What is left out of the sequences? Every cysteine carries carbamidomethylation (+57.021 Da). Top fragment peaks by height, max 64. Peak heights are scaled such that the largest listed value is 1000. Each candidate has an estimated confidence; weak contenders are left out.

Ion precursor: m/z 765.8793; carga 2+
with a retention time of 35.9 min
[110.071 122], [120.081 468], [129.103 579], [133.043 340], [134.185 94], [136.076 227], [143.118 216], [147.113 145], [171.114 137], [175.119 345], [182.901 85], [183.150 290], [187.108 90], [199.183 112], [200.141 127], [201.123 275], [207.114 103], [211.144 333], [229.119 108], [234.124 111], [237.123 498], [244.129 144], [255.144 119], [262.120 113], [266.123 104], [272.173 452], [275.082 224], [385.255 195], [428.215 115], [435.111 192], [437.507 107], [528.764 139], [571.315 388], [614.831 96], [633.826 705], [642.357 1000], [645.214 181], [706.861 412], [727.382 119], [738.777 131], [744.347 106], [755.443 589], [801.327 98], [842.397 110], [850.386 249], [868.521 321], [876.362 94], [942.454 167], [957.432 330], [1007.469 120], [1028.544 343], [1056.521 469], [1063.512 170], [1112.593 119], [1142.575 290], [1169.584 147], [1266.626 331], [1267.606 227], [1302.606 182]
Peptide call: EVCNCLIAGELPR
ID confidence: 0.99
Competing matches: none in contention
Elemental formula: C63H107N19O21S2
Monoisotopic mass: 1529.7330 Da
Precursor mass error: +7.2 ppm
From protein: Alpha-1,4 glucan phosphorylase (glgP, B0M9V7)
Precursor neutral mass: 1529.744 Da
What each peak is: 133.043 immonium C(cam), 175.119 y1, 201.123 a2, 229.119 b2, 255.144 y2-17, 272.173 y2, 385.255 y3, 435.111 internal CNC, 571.315 y5, 642.357 y6, 645.214 b5-18, 755.443 y7, 868.521 y8, 1028.544 y9, 1302.606 y11

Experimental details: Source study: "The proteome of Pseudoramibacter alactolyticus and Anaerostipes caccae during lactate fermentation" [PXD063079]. The study's record names Anaerostipes caccae and Pseudoramibacter alactolyticus. The sample: material: cells; time: mid-exponential phase. Protease for the digest: trypsin. Fragmentation: HCD; instrument: Q Exactive.